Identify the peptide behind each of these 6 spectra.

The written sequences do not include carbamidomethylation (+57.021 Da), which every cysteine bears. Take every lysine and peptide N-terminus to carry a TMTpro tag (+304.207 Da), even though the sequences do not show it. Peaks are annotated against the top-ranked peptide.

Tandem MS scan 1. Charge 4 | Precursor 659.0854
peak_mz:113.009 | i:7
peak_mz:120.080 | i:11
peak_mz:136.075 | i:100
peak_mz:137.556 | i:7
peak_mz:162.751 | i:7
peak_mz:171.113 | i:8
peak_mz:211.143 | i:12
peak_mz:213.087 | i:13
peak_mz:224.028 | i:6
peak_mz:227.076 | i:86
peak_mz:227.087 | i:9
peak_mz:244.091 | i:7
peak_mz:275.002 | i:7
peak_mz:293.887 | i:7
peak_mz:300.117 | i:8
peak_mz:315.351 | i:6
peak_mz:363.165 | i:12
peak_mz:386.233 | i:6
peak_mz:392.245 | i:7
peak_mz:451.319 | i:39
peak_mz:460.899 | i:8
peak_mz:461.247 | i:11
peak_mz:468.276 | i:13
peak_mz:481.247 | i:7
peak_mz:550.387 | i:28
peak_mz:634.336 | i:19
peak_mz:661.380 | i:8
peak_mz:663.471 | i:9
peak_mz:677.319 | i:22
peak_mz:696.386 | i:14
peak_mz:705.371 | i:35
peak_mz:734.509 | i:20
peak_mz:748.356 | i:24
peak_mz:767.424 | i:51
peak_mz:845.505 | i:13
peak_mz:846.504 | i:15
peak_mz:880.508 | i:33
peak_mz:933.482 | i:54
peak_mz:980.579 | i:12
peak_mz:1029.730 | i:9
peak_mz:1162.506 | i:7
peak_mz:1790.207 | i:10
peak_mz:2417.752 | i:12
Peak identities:
m/z 136.075: immonium Y
m/z 363.165: int(YQA)
m/z 461.247: y4
m/z 468.276: b1
m/z 677.319: y6
m/z 696.386: b3
m/z 748.356: y7
m/z 767.424: b4
m/z 880.508: b5
Ranking:
  YVEALVYQAVAENMASEQSAR (90%)

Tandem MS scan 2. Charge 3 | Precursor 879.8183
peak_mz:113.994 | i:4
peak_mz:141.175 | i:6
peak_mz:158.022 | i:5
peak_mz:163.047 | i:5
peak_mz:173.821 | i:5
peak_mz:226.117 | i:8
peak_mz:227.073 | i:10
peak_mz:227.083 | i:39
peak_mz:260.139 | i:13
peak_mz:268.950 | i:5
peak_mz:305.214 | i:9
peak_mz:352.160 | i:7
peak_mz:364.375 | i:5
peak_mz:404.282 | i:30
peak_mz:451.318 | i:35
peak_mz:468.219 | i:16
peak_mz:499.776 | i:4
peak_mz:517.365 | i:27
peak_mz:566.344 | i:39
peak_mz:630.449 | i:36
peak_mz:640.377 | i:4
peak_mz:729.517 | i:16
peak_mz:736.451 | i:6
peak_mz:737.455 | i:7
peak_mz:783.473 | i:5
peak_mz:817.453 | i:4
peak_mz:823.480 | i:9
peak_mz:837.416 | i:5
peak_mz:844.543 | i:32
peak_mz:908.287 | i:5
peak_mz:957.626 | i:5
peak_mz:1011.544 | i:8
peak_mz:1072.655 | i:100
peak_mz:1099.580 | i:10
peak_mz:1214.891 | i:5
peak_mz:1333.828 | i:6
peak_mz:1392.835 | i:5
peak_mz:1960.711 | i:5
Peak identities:
m/z 226.117: int(PQ)
m/z 305.214: tag ion
m/z 404.282: b1
m/z 451.318: y1
m/z 468.219: int(PQGNA)
m/z 517.365: b2
m/z 566.344: y2
m/z 630.449: b3
m/z 729.517: b4
m/z 736.451: y4
m/z 823.480: y5
m/z 844.543: b5
m/z 957.626: b6
m/z 1011.544: y7
m/z 1072.655: b7
Ranking:
  VLLVDLDPQGNASMGSGIDK (99%)

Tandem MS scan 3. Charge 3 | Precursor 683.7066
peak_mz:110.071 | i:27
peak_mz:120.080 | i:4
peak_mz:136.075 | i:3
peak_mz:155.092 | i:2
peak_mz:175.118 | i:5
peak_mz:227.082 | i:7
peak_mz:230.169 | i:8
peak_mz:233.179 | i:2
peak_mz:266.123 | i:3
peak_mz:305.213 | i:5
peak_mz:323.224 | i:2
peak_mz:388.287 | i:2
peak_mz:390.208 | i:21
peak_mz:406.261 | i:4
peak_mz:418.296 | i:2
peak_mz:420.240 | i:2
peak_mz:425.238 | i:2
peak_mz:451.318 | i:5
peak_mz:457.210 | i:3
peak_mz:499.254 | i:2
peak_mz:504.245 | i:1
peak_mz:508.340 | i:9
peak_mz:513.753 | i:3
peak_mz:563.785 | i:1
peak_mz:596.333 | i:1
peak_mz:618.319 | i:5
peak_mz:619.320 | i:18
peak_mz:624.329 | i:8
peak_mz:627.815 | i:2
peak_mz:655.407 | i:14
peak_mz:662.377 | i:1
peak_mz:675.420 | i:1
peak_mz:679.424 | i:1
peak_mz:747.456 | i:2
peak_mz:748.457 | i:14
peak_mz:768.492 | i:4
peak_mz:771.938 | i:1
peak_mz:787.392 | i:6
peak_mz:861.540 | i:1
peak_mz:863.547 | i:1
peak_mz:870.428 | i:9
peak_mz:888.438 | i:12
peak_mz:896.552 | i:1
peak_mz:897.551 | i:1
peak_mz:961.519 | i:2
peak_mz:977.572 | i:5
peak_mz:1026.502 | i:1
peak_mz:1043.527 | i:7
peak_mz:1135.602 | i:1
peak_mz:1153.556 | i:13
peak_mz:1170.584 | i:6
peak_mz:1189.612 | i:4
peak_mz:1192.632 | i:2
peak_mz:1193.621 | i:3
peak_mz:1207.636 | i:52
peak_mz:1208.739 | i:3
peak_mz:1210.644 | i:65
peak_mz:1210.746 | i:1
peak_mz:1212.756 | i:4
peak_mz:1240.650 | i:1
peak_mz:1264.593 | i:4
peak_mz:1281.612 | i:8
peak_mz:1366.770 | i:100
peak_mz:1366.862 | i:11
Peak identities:
m/z 110.071: immonium H
m/z 120.080: immonium F
m/z 136.075: immonium Y
m/z 305.213: tag ion
m/z 420.240: b1
m/z 451.318: y1
m/z 504.245: b6-18^2
m/z 508.340: y2
m/z 596.333: a3
m/z 624.329: b3
m/z 655.407: y3
m/z 768.492: y4
m/z 787.392: b4
m/z 870.428: b5-18
m/z 888.438: b5
m/z 896.552: y5
m/z 897.551: y5 13C
m/z 1153.556: b7
m/z 1264.593: b8-17
m/z 1281.612: b8
Ranking:
  DGFYTHQQIFGK (99%)

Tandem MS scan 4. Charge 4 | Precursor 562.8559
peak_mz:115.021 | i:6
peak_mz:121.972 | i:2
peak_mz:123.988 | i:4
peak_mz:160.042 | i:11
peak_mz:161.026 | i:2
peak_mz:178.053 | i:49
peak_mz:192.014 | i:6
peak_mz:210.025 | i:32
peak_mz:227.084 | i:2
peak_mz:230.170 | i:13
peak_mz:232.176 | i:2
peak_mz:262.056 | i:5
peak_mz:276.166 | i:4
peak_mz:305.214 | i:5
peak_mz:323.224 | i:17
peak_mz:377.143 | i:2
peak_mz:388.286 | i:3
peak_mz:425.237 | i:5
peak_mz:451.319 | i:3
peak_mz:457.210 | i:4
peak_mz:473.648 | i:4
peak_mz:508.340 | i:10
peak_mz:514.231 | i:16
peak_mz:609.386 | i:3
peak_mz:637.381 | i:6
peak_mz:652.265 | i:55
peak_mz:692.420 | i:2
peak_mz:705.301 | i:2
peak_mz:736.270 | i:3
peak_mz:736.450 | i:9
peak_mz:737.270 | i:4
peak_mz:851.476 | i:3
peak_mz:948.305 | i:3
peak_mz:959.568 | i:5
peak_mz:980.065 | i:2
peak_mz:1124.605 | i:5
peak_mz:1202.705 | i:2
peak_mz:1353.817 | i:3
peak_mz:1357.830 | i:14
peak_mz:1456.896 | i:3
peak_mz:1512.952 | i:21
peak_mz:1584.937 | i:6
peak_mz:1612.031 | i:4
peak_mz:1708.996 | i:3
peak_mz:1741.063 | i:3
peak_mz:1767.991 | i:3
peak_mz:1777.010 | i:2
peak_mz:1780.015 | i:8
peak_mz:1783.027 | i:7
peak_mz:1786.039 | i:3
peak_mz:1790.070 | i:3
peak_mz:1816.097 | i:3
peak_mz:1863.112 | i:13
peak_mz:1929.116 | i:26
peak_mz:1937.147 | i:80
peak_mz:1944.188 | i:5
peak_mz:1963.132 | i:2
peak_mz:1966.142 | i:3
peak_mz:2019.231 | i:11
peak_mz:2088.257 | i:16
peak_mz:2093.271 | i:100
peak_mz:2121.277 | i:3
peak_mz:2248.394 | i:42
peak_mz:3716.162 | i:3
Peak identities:
m/z 305.214: tag ion
m/z 451.319: y1
m/z 508.340: y2
m/z 637.381: y3
m/z 736.450: y4
m/z 851.476: y5
m/z 1512.952: b5
m/z 1612.031: b6
m/z 1741.063: b7
m/z 2248.394: parent
Ranking:
  KKVEDVEGK (90%)

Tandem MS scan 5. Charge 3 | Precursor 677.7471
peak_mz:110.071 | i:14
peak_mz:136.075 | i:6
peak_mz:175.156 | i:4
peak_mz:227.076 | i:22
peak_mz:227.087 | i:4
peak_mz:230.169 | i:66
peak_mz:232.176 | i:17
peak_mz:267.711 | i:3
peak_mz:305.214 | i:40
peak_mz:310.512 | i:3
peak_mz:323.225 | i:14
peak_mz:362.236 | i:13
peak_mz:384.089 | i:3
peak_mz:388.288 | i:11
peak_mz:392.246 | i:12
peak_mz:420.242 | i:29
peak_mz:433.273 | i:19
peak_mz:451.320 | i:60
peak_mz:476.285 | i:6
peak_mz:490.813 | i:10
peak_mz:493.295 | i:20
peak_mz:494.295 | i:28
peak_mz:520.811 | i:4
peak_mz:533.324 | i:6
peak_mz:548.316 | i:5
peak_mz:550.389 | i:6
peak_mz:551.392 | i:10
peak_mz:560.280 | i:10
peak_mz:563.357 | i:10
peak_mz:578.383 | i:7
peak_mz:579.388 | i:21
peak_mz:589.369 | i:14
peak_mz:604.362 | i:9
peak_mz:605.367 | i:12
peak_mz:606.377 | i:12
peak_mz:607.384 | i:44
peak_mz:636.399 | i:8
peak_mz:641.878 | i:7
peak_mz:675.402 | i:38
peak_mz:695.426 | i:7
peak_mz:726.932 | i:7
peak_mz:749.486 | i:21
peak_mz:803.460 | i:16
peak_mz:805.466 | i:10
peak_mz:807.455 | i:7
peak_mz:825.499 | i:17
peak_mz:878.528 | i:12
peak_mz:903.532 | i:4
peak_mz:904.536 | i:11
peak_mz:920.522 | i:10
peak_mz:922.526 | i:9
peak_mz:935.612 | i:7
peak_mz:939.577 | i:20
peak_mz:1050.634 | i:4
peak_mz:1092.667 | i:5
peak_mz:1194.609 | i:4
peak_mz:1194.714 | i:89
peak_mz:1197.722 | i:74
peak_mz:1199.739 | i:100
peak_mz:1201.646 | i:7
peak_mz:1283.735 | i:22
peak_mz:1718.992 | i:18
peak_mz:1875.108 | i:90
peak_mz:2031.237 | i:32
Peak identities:
m/z 305.214: tag ion
m/z 392.246: b1
m/z 451.320: y1
m/z 520.811: b4^2
m/z 636.399: y3
m/z 641.878: b6^2
m/z 726.932: b8^2
m/z 749.486: y4
m/z 878.528: y5
m/z 939.577: b3
m/z 1092.667: y7
m/z 2031.237: parent
Ranking:
  SKDTIELGQK (90%)

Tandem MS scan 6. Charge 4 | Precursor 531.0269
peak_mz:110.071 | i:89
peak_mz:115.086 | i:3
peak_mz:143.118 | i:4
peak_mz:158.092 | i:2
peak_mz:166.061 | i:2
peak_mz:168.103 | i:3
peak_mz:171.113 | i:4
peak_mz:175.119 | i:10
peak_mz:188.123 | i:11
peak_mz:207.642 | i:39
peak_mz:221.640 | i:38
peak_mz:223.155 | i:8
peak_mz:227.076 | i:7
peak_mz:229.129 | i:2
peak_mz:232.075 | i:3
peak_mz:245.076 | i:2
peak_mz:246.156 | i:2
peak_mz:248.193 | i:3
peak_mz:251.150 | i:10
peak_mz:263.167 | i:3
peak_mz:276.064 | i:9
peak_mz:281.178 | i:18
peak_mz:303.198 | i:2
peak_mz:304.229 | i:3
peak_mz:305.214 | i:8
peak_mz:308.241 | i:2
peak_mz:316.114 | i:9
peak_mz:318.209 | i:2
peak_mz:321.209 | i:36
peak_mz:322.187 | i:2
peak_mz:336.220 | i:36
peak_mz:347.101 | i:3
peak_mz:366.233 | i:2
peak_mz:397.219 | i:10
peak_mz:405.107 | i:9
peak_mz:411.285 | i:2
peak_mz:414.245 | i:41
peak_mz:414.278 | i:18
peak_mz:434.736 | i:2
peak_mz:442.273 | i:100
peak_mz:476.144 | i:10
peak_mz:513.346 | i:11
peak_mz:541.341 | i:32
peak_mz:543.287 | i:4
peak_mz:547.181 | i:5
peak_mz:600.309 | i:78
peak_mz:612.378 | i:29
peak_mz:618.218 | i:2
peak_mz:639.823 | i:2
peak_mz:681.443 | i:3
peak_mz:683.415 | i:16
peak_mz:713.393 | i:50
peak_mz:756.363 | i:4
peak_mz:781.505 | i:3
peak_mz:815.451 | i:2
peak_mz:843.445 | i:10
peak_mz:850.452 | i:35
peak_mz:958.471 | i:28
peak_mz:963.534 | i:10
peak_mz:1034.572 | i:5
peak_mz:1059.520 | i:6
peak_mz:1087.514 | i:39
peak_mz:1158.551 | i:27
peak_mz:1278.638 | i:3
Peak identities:
m/z 110.071: immonium H
m/z 143.118: int(VA-28)
m/z 158.092: y1-17
m/z 171.113: int(VA)
m/z 175.119: y1
m/z 221.640: b1^2
m/z 223.155: int(IH-28)
m/z 229.129: y2-17
m/z 232.075: int(AC)
m/z 245.076: int(DE)
m/z 246.156: y2
m/z 251.150: int(IH)
m/z 276.064: int(CD)
m/z 305.214: tag ion
m/z 316.114: int(DEA)
m/z 322.187: int(AIH)
m/z 347.101: int(ACD)
m/z 397.219: y4-17
m/z 405.107: int(CDE)
m/z 414.245: y4
m/z 414.278: a1
m/z 442.273: b1
m/z 476.144: int(ACDE)
m/z 513.346: a2
m/z 541.341: b2
m/z 543.287: y5
m/z 600.309: y6
m/z 612.378: b3
m/z 639.823: y12^2
m/z 683.415: b4
m/z 713.393: y7
m/z 815.451: a5
m/z 843.445: b5
m/z 850.452: y8
m/z 958.471: b6
m/z 963.534: y9
m/z 1034.572: y10
m/z 1059.520: a7
m/z 1087.514: b7
m/z 1158.551: b8
m/z 1278.638: y12
Ranking:
  HVAACDEAIHIGEPAAR (99%)

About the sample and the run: The protease used was trypsin. Instrument: Orbitrap Exploris 480. Peaks come from MaxQuant's processed lists, in which most multiply charged fragments are given as 1+.